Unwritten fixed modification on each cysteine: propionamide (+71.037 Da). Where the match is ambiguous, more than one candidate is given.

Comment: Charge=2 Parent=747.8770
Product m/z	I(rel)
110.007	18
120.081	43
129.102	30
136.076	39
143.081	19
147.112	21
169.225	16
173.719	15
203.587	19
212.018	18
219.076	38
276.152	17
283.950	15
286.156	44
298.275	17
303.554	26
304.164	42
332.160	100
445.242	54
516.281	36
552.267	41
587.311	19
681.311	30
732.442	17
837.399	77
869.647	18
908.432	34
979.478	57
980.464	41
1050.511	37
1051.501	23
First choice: W(+31.99)LLAAAGVEFEEK
Conf.: very likely
Modifications: dioxidation on W1
Chemical formula: C69H103N15O22
Intensity explained: 64%
Bond coverage: 9 of 12
Residues whose order the peaks leave open: W1-L2, G7-V8, F10-E11
Peak assignments: y1 +K at 147.112 | y2 +E at 276.152 | y4 +FE at 552.267 | y5 +E at 681.311 | y7 +GV at 837.399 | y8 +A at 908.432 | y9 +A at 979.478 | y10 +A at 1050.511 | b2 +W(+31.99)L at 332.160 | b3 +L at 445.242 | b4 +A at 516.281 | b5 +A at 587.311 | y1-H2O at 129.102 | a2 at 304.164 | int. AA at 143.081 | imm F at 120.081

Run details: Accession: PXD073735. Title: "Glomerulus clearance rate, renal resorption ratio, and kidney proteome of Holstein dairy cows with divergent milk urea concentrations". The origin of the sample is Bos taurus. Conditions of this sample: strain: German Holstein; material: kidney cortex and medulla; medium: total mixed ration, 15% crude protein. Protease: trypsin. Measured on Q Exactive HF.